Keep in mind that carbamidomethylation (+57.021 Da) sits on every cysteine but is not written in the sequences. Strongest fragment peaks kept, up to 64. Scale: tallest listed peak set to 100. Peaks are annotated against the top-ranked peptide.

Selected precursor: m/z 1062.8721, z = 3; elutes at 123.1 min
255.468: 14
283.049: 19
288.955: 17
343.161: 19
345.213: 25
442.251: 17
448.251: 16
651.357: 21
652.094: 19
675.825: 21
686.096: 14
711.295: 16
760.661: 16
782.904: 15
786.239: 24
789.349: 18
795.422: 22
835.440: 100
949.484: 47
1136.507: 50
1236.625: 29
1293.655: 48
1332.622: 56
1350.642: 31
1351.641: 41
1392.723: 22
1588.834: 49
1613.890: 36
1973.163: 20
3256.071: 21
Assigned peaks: 651.357 (y5); 835.440 (y7); 949.484 (y8); 1236.625 (y11); 1293.655 (y12); 1392.723 (y13); 1588.834 (y15)
First choice: FTPPPGVTEDDLDLTPVVGSSLNPSPHELR, probability 0.60
Precursor neutral mass: 3185.594 Da

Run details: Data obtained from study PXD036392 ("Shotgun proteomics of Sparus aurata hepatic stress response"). The sample was sourced from Sparus aurata. The peptides result from digestion with trypsin. Data were collected on Q Exactive.